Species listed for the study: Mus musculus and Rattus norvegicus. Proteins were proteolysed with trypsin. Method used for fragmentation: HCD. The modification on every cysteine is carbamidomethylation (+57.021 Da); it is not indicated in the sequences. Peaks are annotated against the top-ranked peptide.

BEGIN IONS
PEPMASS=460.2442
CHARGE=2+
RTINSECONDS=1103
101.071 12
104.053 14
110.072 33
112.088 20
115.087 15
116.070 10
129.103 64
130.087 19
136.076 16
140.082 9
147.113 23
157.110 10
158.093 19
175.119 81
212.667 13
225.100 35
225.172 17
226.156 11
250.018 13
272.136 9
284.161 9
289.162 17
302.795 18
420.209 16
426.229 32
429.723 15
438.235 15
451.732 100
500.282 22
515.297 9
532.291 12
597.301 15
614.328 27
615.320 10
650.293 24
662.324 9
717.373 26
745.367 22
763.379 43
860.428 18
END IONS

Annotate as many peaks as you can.
y(1) 175.119; y(5) 650.293; y(6) 763.379; b(4) 500.282; b(5) 614.328; b(6) 745.367; y(1)-18 157.110; y(1)-17 158.093; b(5)-17 597.301; a(6) 717.373; precursor-17(2+) 451.732; imm(M) 104.053; imm(R-17) 112.088

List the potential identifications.
RLTENMR (99%)

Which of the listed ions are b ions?
b4, b5 and b6.